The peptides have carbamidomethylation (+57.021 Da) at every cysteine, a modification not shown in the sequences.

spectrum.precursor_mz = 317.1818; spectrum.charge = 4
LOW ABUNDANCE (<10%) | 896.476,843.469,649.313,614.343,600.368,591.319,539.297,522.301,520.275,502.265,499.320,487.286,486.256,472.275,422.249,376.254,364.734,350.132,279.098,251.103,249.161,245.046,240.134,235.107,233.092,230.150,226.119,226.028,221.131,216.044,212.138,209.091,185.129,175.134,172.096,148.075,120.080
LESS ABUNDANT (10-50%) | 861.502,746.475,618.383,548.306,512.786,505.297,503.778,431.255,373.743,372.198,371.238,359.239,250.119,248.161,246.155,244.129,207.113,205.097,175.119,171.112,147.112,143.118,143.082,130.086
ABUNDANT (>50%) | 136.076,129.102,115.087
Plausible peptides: {"VAAYDKLEKTK": 0.99}
Modified residues: none; Chemical formula: C57H96N14O18; Calculated monoisotopic mass: 1264.7027 Da; Explained intensity: 73%; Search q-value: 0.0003; Neutral mass: 1264.698 Da; Order not fixed by the main ion series: V1-A2
Labelled peaks:
m/z 147.112: y1
m/z 248.161: y2
m/z 376.254: y3
m/z 505.297: y4
m/z 618.383: y5
m/z 746.475: y6
m/z 373.743: y6^2+
m/z 861.502: y7
m/z 431.255: y7^2+
m/z 512.786: y8^2+
m/z 548.306: y9^2+
m/z 171.112: b2
m/z 129.102: y1-H2O
m/z 130.086: y1-NH3
m/z 230.150: y2-H2O
m/z 487.286: y4-H2O
m/z 600.368: y5-H2O
m/z 364.734: y6-H2O^2+
m/z 422.249: y7-H2O^2+
m/z 503.778: y8-H2O^2+
m/z 539.297: y9-H2O^2+
m/z 143.118: a2
m/z 115.087: int(AA-CO)
m/z 143.082: int(AA)
m/z 207.113: int(AY-CO)
m/z 235.107: int(AY)
m/z 244.129: int(DK)
m/z 251.103: int(YD-CO)
m/z 279.098: int(YD)
m/z 350.132: int(AYD)
m/z 472.275: int(LEKT)
m/z 486.256: int(DKLE)
m/z 499.320: int(KLEK)
m/z 520.275: int(YDKL)
m/z 136.076: Y immonium

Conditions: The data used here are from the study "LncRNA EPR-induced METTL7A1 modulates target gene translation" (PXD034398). The sample material stems from Mus musculus. The peptides result from digestion with trypsin. Instrument used: Q Exactive.